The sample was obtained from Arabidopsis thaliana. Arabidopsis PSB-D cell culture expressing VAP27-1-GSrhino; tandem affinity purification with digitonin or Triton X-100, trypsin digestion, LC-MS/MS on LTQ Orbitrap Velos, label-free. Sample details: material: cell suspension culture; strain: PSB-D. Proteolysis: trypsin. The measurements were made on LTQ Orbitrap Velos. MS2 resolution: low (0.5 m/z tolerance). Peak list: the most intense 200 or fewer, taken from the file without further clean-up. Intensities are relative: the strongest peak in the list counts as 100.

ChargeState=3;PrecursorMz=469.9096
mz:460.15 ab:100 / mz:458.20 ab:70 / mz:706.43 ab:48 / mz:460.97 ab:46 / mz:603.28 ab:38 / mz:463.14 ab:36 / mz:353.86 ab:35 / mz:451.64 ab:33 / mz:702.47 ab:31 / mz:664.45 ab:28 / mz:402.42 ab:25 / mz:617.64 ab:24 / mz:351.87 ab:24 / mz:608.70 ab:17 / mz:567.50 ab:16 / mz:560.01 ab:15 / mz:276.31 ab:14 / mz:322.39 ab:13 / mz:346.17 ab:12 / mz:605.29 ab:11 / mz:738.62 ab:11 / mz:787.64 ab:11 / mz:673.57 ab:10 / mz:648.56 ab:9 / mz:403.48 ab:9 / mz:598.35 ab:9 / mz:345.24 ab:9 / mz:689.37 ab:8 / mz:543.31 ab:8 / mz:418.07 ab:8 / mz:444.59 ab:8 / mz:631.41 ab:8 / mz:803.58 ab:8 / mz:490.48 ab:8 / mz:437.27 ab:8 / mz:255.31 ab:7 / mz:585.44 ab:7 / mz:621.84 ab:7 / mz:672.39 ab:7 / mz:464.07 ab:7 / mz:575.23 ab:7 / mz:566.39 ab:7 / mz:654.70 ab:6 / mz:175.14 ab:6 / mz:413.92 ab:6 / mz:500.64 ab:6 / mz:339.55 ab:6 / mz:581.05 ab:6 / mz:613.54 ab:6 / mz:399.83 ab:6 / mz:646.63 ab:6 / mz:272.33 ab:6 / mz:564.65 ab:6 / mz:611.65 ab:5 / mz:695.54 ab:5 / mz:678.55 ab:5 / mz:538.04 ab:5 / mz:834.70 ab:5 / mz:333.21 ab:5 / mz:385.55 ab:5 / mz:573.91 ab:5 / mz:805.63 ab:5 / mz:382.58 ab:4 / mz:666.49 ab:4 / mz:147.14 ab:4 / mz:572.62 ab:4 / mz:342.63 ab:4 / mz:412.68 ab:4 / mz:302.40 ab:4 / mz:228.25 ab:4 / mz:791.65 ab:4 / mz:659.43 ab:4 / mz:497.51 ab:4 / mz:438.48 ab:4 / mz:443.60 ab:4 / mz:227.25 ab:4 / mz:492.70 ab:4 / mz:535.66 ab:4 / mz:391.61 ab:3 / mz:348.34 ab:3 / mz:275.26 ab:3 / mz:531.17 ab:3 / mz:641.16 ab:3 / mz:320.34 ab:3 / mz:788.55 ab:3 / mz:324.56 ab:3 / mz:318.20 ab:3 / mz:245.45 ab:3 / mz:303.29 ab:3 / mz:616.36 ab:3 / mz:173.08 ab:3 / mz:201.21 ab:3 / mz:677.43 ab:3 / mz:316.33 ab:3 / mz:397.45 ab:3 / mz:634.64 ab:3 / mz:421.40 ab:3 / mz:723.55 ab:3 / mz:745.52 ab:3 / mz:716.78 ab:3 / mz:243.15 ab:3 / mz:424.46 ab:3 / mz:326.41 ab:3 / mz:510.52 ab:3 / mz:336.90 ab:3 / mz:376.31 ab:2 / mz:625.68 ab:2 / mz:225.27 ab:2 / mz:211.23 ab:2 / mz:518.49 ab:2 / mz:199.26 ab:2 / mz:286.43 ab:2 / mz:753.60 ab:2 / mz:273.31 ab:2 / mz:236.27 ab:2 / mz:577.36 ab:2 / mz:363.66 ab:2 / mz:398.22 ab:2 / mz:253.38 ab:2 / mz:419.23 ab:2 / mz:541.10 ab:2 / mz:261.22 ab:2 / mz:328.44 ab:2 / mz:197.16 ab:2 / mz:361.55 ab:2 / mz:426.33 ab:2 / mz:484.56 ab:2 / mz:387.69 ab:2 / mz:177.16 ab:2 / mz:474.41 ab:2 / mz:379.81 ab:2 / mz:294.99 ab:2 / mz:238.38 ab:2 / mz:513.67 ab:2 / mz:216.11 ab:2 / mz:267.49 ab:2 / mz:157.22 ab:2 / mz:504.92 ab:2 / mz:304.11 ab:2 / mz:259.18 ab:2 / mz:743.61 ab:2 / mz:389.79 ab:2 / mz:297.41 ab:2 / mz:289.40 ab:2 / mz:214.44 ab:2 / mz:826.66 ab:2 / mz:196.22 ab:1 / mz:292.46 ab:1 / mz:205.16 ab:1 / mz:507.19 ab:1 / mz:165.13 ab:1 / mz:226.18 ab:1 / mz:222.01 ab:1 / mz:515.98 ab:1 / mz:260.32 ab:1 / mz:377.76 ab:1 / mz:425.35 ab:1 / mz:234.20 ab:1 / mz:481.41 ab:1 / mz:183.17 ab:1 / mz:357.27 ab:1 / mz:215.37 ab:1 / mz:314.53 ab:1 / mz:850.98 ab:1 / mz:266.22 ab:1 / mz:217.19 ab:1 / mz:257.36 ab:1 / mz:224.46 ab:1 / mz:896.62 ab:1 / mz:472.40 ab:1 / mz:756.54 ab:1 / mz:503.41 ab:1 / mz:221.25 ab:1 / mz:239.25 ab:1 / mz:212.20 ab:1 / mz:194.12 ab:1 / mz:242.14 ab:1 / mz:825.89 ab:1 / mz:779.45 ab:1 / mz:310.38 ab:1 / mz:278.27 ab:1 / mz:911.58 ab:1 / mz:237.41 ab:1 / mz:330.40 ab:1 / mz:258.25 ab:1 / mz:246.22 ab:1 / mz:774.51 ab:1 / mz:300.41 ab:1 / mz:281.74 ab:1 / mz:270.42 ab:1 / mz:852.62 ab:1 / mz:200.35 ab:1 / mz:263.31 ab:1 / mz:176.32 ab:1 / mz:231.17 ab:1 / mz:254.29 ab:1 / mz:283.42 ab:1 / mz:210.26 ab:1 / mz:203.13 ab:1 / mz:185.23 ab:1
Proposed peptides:
1) SSSEVLVTMQAQK: 99%
PTMs: none | Formula: C58H102N16O22S | Calculated mass: 1406.7075 Da | Share of listed intensity explained: 32% | Cleavages seen: 8 of 12 | Observed mass: 1406.707 Da
Fragment ions: 275.26 y2, 346.17 y3, 605.29 y5, 706.43 y6, 353.86 y6 2+, 460.15 y8 2+, 617.64 y11 2+, 175.14 b2, 603.28 b6, 702.47 b7, 351.87 b7 2+, 402.42 b8 2+, 567.50 b11 2+, 631.41 b12 2+